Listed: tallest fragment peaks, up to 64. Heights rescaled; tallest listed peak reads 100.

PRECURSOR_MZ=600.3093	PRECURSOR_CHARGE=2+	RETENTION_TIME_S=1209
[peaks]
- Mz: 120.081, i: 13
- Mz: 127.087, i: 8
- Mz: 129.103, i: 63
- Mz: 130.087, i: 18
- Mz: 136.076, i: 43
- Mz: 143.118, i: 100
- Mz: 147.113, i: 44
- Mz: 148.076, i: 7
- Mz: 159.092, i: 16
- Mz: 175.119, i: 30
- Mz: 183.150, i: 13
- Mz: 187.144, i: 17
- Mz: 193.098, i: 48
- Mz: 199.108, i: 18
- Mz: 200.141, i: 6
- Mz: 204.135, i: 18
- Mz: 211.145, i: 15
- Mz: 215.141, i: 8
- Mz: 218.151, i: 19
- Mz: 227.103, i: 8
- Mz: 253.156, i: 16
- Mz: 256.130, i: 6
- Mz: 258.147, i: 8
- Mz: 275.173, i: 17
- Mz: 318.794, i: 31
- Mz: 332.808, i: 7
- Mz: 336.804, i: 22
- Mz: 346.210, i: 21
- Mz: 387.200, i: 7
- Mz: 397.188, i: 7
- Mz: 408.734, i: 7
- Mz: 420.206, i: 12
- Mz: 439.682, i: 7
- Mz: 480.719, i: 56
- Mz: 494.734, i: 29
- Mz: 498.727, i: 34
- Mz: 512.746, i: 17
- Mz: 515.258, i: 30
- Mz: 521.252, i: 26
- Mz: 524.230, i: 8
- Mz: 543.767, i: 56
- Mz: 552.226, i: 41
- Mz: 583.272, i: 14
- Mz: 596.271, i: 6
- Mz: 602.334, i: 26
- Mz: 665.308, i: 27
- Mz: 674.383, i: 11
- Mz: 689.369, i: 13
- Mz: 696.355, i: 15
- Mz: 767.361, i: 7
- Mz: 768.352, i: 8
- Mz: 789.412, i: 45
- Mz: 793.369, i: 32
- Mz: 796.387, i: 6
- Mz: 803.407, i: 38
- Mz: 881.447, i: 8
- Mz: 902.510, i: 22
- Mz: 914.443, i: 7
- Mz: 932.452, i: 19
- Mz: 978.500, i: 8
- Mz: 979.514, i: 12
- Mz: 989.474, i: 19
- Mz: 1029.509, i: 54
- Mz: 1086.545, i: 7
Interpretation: (cam)-LPENSPTWAK (likely); else LPE(cam)NSPTWAK (unlikely)
Precursor neutral mass: 1198.604 Da
Fragment annotation for the leading candidate: 143.118 = a1, 129.103 = y1-H2O, 1029.509 = y9, 147.113 = y1, 803.407 = y7, 515.258 = y9++, 602.334 = y5, 218.151 = y2, 932.452 = y8, 130.087 = y1-NH3, 159.092 = immonium W, 689.369 = y6, 914.443 = y8-H2O, 387.200 = y3-NH3, 200.141 = y2-H2O, 796.387 = b7

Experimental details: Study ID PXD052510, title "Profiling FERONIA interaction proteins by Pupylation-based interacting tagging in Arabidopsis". In terms of species, the sample is from Arabidopsis thaliana. Sample conditions: strain: Col-0; extract: anti-FLAG immunoprecipitation of pupylated proteins. Cleaved with trypsin. Instrument: Orbitrap Fusion Lumos (fragmentation by HCD).